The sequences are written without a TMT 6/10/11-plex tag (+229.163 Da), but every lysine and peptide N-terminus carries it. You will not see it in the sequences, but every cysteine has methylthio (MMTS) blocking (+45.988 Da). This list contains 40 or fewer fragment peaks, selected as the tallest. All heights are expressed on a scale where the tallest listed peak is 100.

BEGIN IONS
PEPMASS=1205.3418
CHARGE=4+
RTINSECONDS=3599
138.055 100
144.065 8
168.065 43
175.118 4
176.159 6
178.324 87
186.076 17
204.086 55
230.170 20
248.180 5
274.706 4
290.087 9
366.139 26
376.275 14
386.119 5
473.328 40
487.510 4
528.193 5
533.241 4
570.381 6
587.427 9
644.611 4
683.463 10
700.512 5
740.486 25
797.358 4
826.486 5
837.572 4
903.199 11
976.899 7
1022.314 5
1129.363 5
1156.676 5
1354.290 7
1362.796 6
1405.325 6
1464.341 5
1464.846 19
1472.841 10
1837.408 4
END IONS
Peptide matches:
  KLHINYNNLTESVGPLPK, glycosylated (about 2093 Da of glycan, composition uncertain), taking the precursor as the M+1 isotope peak - 90%
Measured neutral mass: 4817.338 Da
Peaks accounted for: 138.055 HexNAc fragment | 144.065 HexNAc fragment | 168.065 HexNAc-2H2O | 186.076 HexNAc-H2O | 204.086 HexNAc | 230.170 intact tag | 366.139 HexHexNAc | 376.275 y1+ | 473.328 y2+ | 528.193 Hex2HexNAc | 587.427 b1+ | 683.463 y4+ | 700.512 b2+ | 740.486 y5+ | 826.486 b10-H2O++ | 837.572 b3+ | 1156.676 y9+ | 1362.796 Y0++ | 1464.341 Y1++

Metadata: The analysed material came from Mus musculus. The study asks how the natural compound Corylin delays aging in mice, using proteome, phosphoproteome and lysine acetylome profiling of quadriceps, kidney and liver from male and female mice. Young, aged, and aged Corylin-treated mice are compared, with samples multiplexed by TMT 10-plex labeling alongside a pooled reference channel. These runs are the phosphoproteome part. Sample conditions: strain: C57BL/6J; material: quadriceps muscle; extract: TiO2 phosphopeptide enrichment (acetyl-lysine flow-through); sex: female; mixed groups: young, aged, aged + Corylin, pooled reference. The proteins underwent trypsin digestion. Spectra were acquired on Orbitrap Fusion Lumos.